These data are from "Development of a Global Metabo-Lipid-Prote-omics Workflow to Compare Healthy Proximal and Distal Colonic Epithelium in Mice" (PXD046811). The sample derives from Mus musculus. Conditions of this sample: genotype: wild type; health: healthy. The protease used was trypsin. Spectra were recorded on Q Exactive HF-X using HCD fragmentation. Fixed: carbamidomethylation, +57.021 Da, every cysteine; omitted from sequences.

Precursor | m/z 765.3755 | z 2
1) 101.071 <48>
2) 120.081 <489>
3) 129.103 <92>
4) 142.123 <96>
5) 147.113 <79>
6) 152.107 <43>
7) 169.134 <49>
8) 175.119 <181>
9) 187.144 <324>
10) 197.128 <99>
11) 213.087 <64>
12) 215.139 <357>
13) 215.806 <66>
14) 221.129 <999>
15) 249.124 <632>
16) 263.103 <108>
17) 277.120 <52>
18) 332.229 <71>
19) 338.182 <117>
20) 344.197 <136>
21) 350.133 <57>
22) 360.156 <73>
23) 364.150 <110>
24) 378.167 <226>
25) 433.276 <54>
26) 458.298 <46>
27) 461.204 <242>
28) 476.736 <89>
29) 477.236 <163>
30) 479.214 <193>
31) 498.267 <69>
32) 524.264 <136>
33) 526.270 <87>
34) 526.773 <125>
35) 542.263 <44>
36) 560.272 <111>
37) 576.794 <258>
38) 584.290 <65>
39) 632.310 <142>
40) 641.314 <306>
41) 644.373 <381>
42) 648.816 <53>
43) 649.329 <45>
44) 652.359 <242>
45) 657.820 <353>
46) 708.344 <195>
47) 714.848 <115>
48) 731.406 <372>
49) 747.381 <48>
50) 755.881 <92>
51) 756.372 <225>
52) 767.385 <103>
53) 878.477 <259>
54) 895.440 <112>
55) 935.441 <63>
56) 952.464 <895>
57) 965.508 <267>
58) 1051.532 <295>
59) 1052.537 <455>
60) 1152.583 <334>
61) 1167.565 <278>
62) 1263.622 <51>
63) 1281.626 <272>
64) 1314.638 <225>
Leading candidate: TFETVGQDKWYR
Reliability: near certain
Formula: C70H100N18O21
Error: +3.5 ppm
Protein: Medium-chain acyl-CoA ligase ACSF2, mitochondrial (Acsf2, Q8VCW8)
Species: Mus musculus
Explained peaks:
immonium Q	101.071
immonium F	120.081
y1	175.119
a2	221.129
b2	249.124
internal FE	277.120
y2	338.182
b3-H2O	360.156
b3	378.167
b4-H2O	461.204
y7²⁺	476.736
b4	479.214
y3	524.264
y8²⁺	526.270
b5-H2O	560.272
y9²⁺	576.794
y10-H2O²⁺	632.310
y10²⁺	641.314
y4	652.359
y11²⁺	714.848
precursor-H2O²⁺	756.372
y5	767.385
y6	895.440
y7-NH3	935.441
y7	952.464
y8	1051.532
y9	1152.583
y10-H2O	1263.622
y10	1281.626
Looks chimeric with: LTFDSSFSPNTGKK, 2+, precursor 764.89. Ions: y1 147.113, b2 215.139, y3 332.229, y4 433.276, b4 477.236, y6 644.373, y7 731.406, y8 878.477, y9 965.508, y10 1052.537, y11 1167.565, y12 1314.638